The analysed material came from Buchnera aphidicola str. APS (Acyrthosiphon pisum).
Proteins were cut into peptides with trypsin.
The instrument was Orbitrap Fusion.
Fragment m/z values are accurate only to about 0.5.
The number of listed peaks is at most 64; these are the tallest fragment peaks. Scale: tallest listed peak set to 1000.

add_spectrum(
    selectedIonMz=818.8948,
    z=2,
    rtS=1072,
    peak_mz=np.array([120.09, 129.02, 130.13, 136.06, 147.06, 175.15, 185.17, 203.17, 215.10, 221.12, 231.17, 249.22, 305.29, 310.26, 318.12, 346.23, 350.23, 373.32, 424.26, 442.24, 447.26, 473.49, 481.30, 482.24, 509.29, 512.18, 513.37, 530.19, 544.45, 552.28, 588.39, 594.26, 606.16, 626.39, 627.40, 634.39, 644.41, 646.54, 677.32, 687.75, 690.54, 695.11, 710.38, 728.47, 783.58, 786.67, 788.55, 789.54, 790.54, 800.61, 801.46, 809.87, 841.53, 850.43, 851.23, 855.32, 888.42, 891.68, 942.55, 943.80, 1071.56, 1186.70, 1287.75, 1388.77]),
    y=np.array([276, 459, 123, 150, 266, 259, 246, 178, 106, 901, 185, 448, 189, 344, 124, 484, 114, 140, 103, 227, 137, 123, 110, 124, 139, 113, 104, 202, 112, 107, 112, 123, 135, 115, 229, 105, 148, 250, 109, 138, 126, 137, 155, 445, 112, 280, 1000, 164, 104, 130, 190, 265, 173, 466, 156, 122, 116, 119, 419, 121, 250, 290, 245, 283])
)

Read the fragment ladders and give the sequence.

The precursor has m/z 818.8948 and charge 2+, which gives a neutral mass of 1635.775 Da.

For the y series, read from the C-terminus and start from water plus a proton (19.018):
y1 147.06: +128.04 = K/Q
y3 305.29: +158.23 = a gap that could be A + S, or G + T
y4 442.24: +136.95 = H
y5 513.37: +71.13 = A
y6 627.40: +114.03 = N
y7 728.47: +101.07 = T
y8 841.53: +113.06 = L/I
y9 942.55: +101.02 = T
y10 1071.56: +129.01 = E
y11 1186.70: +115.14 = D
y12 1287.75: +101.05 = T
y13 1388.77: +101.02 = T
Gap from the last y ion to MH+: 248.01 = a gap that could be F + T, or M(+15.99) + T

b series read N-terminus first; origin at a proton (1.007):
b2 249.22: +248.21 = a gap that could be F + T, or M(+15.99) + T
b3 350.23: +101.01 = T

Partial sequence: (248.21 Da)TTDETLTNAH(158.23 Da)(K/Q). Any L could be I.

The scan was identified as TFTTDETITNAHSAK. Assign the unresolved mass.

TF weighs 248.116, for the gap of 248.21.
SA weighs 158.069, for the gap of 158.23.
Its calculated mass is 1635.774 Da, and the precursor gives 1635.775.

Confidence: very high, 99%
Annotated peaks:
120.09 imm(F)
147.06 y1
221.12 a2
231.17 b2-H2O
249.22 b2
305.29 y3
350.23 b3
442.24 y4
513.37 y5
627.40 y6
644.41 y12^2
677.32 b6-H2O
695.11 y13^2
710.38 b13^2 or y7-H2O
728.47 y7
809.87 prec-H2O^2
841.53 y8
942.55 y9
1071.56 y10
1186.70 y11
1287.75 y12
1388.77 y13